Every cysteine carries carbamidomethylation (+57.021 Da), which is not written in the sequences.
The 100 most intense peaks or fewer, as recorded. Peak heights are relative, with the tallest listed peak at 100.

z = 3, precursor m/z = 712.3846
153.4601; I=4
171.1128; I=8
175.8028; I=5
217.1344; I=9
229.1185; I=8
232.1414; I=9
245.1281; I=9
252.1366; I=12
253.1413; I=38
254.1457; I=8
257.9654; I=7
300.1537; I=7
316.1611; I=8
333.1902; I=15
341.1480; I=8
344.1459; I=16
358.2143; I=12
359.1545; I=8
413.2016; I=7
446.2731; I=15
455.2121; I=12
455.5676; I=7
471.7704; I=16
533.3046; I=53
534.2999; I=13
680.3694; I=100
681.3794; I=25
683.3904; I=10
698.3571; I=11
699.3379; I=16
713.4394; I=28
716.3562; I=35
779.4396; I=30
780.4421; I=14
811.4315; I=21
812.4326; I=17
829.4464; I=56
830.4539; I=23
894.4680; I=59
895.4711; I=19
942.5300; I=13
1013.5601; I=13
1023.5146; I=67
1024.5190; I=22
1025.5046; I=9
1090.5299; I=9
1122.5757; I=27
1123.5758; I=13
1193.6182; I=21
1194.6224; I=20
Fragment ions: y2 +GR at 232.1414; y3 +T at 333.1902; y4 +I at 446.2731; y5 +S at 533.3046; y6 +F at 680.3694; y7 +V at 779.4396; y8 +D at 894.4680; y9 +E at 1023.5146; y10 +V at 1122.5757; y11 +A at 1193.6182; b3 +QTE at 359.1545; b6 +LPF at 716.3562; b7 +L at 829.4464; b8 +L at 942.5300; b9 +A at 1013.5601; y3-NH3 at 316.1611; b3-H2O at 341.1480; b4-NH3 at 455.2121; b6-H2O at 698.3571; b6-NH3 at 699.3379; b7-H2O at 811.4315; internal AV at 171.1128; internal PF-CO at 217.1344; internal VE at 229.1185; internal PF at 245.1281; internal AVE at 300.1537; internal VED at 344.1459; internal LPF at 358.2143; y7 13C at 780.4421; b7-H2O 13C at 812.4326; b7 13C at 830.4539; y8 13C at 895.4711; y9 13C at 1024.5190; y10 13C at 1123.5758; y11 13C at 1194.6224
Top hit: QTELPFLLAVEDVFSITGR 0.99
Calculated monoisotopic mass: 2134.1310 Da
Precursor mass error: +0.4 ppm
Matched intensity: 80%
Bond coverage: 13 of 18
Measured neutral mass: 2134.132 Da
Residues the ladder does not order: Q1-E3, L4-F6, G18-R19

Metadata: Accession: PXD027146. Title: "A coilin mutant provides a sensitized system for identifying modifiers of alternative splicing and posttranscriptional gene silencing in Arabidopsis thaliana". The sample material stems from Arabidopsis thaliana. Experimental condition: strain: Col-0; material: seedlings; time: 2 weeks old. Enzymatic digestion was performed using trypsin. Which instrument and fragmentation? Q Exactive and HCD.